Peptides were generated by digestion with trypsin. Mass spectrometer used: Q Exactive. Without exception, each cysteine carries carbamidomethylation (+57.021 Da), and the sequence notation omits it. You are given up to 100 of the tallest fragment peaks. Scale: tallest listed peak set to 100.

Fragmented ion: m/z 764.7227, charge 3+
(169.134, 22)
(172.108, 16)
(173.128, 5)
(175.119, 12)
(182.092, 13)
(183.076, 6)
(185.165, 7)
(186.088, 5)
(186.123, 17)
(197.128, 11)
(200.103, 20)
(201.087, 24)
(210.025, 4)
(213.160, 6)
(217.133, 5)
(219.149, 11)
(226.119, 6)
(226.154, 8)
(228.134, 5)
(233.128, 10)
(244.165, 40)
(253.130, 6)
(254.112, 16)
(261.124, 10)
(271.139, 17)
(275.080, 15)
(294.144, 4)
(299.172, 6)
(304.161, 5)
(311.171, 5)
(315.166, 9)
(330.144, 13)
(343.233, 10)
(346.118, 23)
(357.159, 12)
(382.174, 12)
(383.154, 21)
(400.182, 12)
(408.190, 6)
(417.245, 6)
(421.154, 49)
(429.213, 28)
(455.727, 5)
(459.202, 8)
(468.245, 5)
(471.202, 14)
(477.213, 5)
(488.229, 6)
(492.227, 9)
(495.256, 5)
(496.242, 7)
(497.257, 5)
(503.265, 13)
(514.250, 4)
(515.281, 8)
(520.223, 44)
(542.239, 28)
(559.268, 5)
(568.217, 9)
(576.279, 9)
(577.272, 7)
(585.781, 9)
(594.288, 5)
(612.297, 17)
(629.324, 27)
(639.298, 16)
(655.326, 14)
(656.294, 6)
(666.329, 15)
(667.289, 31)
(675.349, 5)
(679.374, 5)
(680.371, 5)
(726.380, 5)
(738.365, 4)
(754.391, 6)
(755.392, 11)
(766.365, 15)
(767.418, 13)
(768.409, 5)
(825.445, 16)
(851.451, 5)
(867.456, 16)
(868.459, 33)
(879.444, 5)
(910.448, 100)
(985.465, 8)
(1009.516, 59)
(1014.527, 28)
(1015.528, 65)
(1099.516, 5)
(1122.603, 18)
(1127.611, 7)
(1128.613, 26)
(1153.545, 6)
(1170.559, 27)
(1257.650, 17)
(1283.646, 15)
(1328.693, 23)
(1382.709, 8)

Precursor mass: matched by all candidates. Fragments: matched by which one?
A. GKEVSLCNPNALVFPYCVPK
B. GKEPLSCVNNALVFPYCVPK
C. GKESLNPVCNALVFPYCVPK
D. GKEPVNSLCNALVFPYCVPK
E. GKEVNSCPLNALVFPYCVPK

Choose C, GKESLNPVCNALVFPYCVPK.

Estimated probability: 99%
Explained peaks:
186.123	b2
226.154	y2-18
244.165	y2
299.172	NAL internal
311.171	NPV internal
315.166	b3
343.233	y3
346.118	CNA internal
357.159	PVC internal
408.190	FPY internal
421.154	PYC internal
455.727	y7(2+)
459.202	CNAL internal
471.202	NPVC internal
503.265	y4
515.281	b5
520.223	PYCV internal
542.239	PVCNA internal
577.272	b11-17(2+)
585.781	b11(2+)
612.297	b6-17
629.324	b6
655.326	PVCNAL internal
666.329	y5
726.380	b7
825.445	b8
910.448	y7
1009.516	y8
1099.516	b10
1122.603	y9
1170.559	b11
1283.646	b12
1382.709	b13
Probably co-isolated: QAAEIFTSYVLER (2+, m/z 763.90): y1 175.119, b2 200.103, b3 271.139, y2 304.161, b4 400.182, y3 417.245, y5 679.374, y7 867.456, y8 1014.527, y9 1127.611